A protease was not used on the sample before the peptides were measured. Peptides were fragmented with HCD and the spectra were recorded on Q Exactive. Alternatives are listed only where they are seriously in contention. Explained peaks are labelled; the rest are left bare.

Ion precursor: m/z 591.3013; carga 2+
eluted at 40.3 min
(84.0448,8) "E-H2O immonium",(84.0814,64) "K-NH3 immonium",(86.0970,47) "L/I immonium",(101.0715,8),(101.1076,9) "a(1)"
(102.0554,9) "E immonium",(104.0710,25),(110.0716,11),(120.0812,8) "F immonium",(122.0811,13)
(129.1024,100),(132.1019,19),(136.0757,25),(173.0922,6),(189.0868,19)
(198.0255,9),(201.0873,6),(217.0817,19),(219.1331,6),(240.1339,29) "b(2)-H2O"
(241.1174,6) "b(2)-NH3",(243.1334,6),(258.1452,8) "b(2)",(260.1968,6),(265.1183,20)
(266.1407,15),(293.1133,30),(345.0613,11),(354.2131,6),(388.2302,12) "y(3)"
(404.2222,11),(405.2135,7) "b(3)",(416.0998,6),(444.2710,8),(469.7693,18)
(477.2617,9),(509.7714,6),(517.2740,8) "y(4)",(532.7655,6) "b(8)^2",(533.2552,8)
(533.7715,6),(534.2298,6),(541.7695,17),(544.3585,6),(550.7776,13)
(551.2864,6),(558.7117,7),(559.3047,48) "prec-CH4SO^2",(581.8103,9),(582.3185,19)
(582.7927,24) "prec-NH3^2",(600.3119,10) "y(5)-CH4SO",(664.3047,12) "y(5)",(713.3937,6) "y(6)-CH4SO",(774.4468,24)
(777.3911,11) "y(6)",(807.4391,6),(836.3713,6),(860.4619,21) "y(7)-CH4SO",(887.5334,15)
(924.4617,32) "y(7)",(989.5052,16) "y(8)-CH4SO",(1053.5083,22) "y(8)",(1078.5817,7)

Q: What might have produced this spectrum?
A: KEFLM(ox)ENRV
Match confidence: 99%

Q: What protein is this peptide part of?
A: CST complex subunit STN1 (STN1, Q9H668), residues 213 to 221.

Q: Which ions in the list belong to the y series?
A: y3, y4, y5, y6, y7 and y8.

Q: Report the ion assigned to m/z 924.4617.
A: For m/z 924.4617, the assignment is y(7): the last 7 residues (FLMENRV), charge 1+.